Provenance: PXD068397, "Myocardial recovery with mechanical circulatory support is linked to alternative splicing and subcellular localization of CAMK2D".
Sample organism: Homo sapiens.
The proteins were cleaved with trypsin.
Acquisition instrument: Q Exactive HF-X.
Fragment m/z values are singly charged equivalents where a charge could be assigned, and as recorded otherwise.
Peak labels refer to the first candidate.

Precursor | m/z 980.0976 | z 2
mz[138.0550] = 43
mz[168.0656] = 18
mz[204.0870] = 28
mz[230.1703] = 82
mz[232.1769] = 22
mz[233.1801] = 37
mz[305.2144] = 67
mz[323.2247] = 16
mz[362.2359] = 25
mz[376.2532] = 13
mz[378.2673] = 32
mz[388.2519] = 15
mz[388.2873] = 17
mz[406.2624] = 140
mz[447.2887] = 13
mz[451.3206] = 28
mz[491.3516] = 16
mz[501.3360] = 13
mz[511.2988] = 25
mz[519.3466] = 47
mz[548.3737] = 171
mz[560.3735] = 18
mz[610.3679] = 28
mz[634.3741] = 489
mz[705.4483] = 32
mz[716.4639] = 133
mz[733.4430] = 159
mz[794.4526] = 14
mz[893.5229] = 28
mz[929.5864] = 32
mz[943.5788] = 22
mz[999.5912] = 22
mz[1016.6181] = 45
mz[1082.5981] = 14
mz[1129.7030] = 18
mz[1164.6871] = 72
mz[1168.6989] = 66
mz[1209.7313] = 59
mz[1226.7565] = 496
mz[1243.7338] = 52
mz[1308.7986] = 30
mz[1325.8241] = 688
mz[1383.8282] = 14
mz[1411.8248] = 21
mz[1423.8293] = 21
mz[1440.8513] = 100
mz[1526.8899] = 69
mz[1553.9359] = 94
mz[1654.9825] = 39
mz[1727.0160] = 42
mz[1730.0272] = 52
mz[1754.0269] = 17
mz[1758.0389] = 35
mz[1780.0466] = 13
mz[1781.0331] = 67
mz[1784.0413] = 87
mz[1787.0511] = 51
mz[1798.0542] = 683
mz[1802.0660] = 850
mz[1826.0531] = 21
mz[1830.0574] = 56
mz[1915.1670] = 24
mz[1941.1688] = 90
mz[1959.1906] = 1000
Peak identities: y1 +K(tmtpro) 451.3206 | y2 +P 548.3737 | y4 +PA 716.4639 | y6 +GR 929.5864 | y7 +S 1016.6181 | y8 +I 1129.7030 | y9 +P 1226.7565 | y10 +V 1325.8241 | y11 +D 1440.8513 | y12 +I 1553.9359 | b1 +(tmtpro)-T 406.2624 | b2 +I 519.3466 | b3 +D 634.3741 | b4 +V 733.4430 | b6 +PI 943.5788 | b9 +SGR 1243.7338 | b11 +PA 1411.8248 | y7-NH3 999.5912 | y9-NH3 1209.7313 | y10-NH3 1308.7986 | y11-NH3 1423.8293 | b2-H2O 501.3360 | a1 378.2673 | a2 491.3516 | a4 705.4483 | a11 1383.8282 | p 1959.1906 | internal PISGR 511.2988 | whole tag 305.2144
Possible identities:
#1 (tmtpro)-TIDVPISGRPAPK(tmtpro): 99%
Molecular formula: C76[13C]14H153N19[15N]4O24
Theoretical neutral mass: 1958.1810 Da
Precursor error: -0.2 ppm
Matched intensity: 60%
Bond coverage: 10 of 12
Protein match: Titin (TTN, Q8WZ42)
Protein positions: 29593-29605
Species: Homo sapiens
Observed mass: 1958.181 Da
Peptide ends: one end was not made by the enzyme
Order taken from the database: G8-R9, P10-A11